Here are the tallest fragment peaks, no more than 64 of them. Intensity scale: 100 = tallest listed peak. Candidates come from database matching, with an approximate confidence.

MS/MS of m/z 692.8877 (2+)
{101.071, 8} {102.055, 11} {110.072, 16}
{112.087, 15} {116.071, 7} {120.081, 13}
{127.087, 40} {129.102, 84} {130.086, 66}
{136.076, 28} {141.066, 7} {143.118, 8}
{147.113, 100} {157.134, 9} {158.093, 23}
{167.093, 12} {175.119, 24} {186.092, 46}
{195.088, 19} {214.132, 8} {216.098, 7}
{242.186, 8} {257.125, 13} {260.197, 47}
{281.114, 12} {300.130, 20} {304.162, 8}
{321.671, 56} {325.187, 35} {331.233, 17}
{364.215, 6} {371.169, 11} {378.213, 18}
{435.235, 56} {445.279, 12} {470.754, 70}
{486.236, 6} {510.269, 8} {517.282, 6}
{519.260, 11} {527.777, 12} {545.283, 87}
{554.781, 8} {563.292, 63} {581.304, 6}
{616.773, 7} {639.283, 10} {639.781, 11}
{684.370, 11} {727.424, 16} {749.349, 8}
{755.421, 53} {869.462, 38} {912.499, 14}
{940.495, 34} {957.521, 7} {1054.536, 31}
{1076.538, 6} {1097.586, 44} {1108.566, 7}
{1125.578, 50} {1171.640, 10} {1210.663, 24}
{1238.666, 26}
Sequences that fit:
* (+57.02)-RPYAPINANAIK	fair, 70%
Peak assignments:
y1: 147.113
y2: 260.197
y3: 331.233
y4: 445.279
y11: 1171.640
b1: 214.132
b4: 545.283
b6: 755.421
b6^2+: 378.213
b7: 869.462
b7^2+: 435.235
b8: 940.495
b8^2+: 470.754
b9: 1054.536
b9^2+: 527.777
b10: 1125.578
b10^2+: 563.292
b11: 1238.666
y1-H2O: 129.102
y1-NH3: 130.086
y2-H2O: 242.186
b9-NH3^2+: 519.260
b10-NH3^2+: 554.781
a6: 727.424
a8: 912.499
a10: 1097.586
a11: 1210.663
parent-NH3^2+: 684.370
ANA internal: 257.125
NAN internal: 300.130
PIN internal: 325.187
NANA internal: 371.169
PINAN internal: 510.269
PINANA internal: 581.304
imm R-NH3: 112.087
imm Y: 136.076

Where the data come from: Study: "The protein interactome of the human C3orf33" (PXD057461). Taxonomy: Homo sapiens. Conditions of this sample: strain: U2OS; material: cells; genotype: stable expression of 3xFlag-tagged C3orf33; treatment: anti-Flag affinity purification; medium: DMEM high glucose with 10% FBS; extract: anti-Flag bead eluate (3xFlag peptide competition). Digested with trypsin. The instrument in this experiment was Q Exactive.